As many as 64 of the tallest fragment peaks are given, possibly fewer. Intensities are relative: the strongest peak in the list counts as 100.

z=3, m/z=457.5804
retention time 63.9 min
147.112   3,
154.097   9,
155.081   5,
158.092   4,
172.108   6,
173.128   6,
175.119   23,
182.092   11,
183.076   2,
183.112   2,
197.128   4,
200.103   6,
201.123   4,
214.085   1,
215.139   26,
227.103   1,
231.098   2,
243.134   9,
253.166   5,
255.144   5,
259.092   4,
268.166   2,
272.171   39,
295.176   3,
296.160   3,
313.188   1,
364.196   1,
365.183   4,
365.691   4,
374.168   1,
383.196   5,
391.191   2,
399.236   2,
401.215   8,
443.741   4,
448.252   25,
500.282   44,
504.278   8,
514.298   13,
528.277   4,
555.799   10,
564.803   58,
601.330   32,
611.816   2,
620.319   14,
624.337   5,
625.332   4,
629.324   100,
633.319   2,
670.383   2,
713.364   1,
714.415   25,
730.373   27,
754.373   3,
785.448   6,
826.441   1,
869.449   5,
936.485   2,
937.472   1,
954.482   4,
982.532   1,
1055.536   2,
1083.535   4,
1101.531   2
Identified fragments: y1-NH3 (158.09) | internal-LS-CO (173.13) | y1 (175.12) | internal-LS-H2O (183.11) | internal-LS (201.12) | a2 (215.14) | internal-PE (227.10) | internal-EE-CO (231.10) | b2 (243.13) | internal-EE (259.09) | y6 2+ (365.69) | y3-NH3 (374.17) | y3 (391.19) | internal-EIR (399.24) | y7 2+ (443.74) | y8 2+ (500.28) | y4 (504.28) | internal-EEIR (528.28) | y9-H2O 2+ (555.80) | y9 2+ (564.80) | y10-H2O 2+ (620.32) | b5-NH3 (624.34) | y10 2+ (629.32) | y5 (633.32) | y6 (730.37) | y7-NH3 (869.45) | y8-NH3 (982.53)
Assignment: IEEIRPELSER
Probability: 0.99
PTMs: none; Formula: C58H99N17O21; Neutral mass: 1369.719 Da; Residues the ladder does not order: S9-E10
Looks chimeric with: QALSLEPR, 2+, precursor 457.26. Ions: b2 (200.10) | y2 (272.17) | b3 (313.19) | y3 (401.22) | y4 (514.30) | y5 (601.33) | y6 (714.42) | y7 (785.45)

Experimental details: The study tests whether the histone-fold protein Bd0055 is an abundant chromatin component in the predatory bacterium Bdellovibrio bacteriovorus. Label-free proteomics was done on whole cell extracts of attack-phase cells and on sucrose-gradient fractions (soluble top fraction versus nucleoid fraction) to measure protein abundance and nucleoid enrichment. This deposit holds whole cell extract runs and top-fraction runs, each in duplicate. Conditions of this sample: organism: Bdellovibrio bacteriovorus; material: cells; extract: whole cell extract; method: Q Exactive, HCD, 120 min gradient. For digestion, trypsin was used. Fragmented by HCD.